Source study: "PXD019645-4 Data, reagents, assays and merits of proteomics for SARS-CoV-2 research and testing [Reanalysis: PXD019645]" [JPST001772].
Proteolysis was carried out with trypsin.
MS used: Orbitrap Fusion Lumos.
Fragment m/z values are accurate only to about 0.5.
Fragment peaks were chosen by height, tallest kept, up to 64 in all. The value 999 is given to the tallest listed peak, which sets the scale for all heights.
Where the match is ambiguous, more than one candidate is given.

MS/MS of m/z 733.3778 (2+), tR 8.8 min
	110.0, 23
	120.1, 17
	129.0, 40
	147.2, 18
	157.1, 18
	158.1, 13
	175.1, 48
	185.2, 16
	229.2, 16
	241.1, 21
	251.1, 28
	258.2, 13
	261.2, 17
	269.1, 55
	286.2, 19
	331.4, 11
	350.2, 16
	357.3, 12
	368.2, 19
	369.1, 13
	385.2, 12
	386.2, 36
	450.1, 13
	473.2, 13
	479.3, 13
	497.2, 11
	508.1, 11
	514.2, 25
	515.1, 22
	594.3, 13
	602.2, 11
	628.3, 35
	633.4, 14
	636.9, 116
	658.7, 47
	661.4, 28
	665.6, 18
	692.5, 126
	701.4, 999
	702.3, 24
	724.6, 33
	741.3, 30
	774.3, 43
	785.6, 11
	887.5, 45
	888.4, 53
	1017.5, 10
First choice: ERVEFILEQM[+15.9949]R (almost certain)
Calculated monoisotopic mass: 1464.7395 Da | Precursor error: +1.1 ppm | Backbone bonds with an ion: 5 of 10 | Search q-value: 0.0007 | Observed mass: 1464.741 Da
Marked peaks: 175.1 y(1), 269.1 b(2)-NH3, 514.2 b(4), 661.4 b(5), 692.5 y(5), 724.6 precursor-H2O++, 774.3 b(6), 887.5 b(7)